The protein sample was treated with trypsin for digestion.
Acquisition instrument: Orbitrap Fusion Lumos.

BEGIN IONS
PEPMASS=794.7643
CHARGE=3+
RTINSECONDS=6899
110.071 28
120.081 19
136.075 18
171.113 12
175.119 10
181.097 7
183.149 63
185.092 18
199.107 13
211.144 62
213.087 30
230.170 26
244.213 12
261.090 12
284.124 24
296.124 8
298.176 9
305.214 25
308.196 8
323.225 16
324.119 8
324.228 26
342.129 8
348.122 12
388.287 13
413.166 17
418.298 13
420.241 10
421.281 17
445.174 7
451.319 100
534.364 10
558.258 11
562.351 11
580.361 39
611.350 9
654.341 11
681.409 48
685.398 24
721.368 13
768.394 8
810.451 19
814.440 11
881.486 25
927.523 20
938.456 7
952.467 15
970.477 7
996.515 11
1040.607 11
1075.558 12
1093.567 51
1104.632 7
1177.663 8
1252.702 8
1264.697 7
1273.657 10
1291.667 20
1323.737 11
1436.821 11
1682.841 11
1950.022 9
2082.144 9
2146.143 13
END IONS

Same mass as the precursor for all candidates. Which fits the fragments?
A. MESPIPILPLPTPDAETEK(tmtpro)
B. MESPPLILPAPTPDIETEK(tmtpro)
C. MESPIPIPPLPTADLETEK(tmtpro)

Chosen: A (MESPIPILPLPTPDAETEK(tmtpro)).

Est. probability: 0.99
Marked peaks: y1 451.319, y2 580.361, y3 681.409, y4 810.451, y6 996.515, y7 1093.567, y9 1291.667, b2 261.090, b3 348.122, b4 445.174, b5 558.258, b7 768.394, b8 881.486, y2-H2O 562.351, y7-H2O 1075.558, y9-H2O 1273.657, int(PDA) 284.124, int(SPI) 298.176, int(PIP) 308.196, int(IPI) 324.228, int(PDAE) 413.166, int(PIPI) 421.281, int(PIPIL) 534.364, whole tag 305.214